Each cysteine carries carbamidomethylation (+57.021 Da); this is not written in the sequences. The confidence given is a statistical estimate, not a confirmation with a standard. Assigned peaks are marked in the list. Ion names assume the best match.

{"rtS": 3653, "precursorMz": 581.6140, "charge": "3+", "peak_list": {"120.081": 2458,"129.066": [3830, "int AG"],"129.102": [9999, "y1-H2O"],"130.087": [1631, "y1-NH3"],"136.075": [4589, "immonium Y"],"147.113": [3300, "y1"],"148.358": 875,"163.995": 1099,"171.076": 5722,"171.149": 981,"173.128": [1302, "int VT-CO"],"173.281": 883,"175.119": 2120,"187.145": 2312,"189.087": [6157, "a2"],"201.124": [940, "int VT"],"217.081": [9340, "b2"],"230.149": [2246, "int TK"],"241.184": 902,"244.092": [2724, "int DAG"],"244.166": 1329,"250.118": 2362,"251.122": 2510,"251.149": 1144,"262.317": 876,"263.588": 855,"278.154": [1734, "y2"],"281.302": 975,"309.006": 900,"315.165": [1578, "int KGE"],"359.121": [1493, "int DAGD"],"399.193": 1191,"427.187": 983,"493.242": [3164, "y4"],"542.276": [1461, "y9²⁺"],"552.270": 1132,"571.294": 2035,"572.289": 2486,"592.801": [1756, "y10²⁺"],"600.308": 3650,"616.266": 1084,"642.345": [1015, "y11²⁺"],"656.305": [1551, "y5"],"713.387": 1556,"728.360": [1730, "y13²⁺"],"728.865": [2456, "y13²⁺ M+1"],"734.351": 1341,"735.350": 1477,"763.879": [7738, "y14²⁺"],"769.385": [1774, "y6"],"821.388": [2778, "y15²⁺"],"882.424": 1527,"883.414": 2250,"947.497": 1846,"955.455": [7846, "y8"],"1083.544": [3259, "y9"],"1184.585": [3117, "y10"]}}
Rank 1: TDAGDVTKGELYTNMK (0.99)
Mods: none; Elemental formula: C73H119N19O28S; Calculated monoisotopic mass: 1741.8193 Da; Precursor error: +0.5 ppm; Matched intensity: 64%; Backbone bonds with an ion: 12 of 15; Source protein: Foldase protein PrsA (prsA, A0ABM5LUI5); Location: 31-46; Species: Bacillus atrophaeus; Measured neutral mass: 1741.820 Da; Order not shown by the fragments: G4-D5, G9-E10, T13-N14

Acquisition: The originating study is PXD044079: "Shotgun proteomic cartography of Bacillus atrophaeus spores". Sample from Bacillus atrophaeus ATCC 9372. Sample conditions: strain: ATCC 9372; material: spores; extract: SDS-PAGE single band, trypsin digest. The protease here was trypsin. The instrument in this experiment was Q Exactive HF.